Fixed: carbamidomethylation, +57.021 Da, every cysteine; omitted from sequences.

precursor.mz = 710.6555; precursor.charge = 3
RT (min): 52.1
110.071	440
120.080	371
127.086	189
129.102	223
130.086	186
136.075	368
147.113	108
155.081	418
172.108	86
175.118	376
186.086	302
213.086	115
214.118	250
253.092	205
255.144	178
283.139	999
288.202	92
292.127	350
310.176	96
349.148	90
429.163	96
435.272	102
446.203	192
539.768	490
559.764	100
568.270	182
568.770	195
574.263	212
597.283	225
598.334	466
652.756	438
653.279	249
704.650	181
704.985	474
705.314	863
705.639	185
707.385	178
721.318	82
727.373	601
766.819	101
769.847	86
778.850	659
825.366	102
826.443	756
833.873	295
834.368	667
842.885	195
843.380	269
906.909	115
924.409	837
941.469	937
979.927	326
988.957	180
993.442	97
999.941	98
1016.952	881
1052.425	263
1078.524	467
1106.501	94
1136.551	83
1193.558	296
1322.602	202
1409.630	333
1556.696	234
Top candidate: PGQYQFSEDHDVEYFLR
Certainty: confident, 99%
Modified residues: none
Calculated monoisotopic mass: 2128.9490 Da
From protein: Beta-galactosidase (GLB1, P16278)
Taxon: Homo sapiens
Measured neutral mass: 2128.945 Da
Identified fragments:
110.071	440 imm H
120.080	371 imm F
127.086	189 a2
129.102	223 unknown
130.086	186 unknown
136.075	368 imm Y
147.113	108 unknown
155.081	418 b2
172.108	86 unknown
175.118	376 y1
186.086	302 internal-GQ
213.086	115 unknown
214.118	250 unknown
253.092	205 internal-DH
255.144	178 a3
283.139	999 b3
288.202	92 y2
292.127	350 internal-QY
310.176	96 unknown
349.148	90 internal-GQY
429.163	96 unknown
435.272	102 y3
446.203	192 b4
539.768	490 y8^2+
559.764	100 unknown
568.270	182 unknown
568.770	195 unknown
574.263	212 b5
597.283	225 y9^2+
598.334	466 y4
652.756	438 b11^2+
653.279	249 y10-NH3^2+
704.650	181 parent-H2O^3+
704.985	474 parent-NH3^3+
705.314	863 y11^2+
705.639	185 unknown
707.385	178 unknown
721.318	82 b6
727.373	601 y5
766.819	101 b13^2+
769.847	86 y12-H2O^2+
778.850	659 y12^2+
825.366	102 unknown
826.443	756 y6
833.873	295 y13-H2O^2+
834.368	667 y13-NH3^2+
842.885	195 y13^2+
843.380	269 y13^2+ 13C
906.909	115 unknown
924.409	837 y14^2+
941.469	937 y7
979.927	326 y15-NH3^2+
988.957	180 unknown
993.442	97 unknown
999.941	98 unknown
1016.952	881 y16^2+
1052.425	263 b9
1078.524	467 y8
1106.501	94 unknown
1136.551	83 unknown
1193.558	296 y9
1322.602	202 y10
1409.630	333 y11
1556.696	234 y12

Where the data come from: Sampled organism(s): Homo sapiens. Ion dissociation was performed by HCD.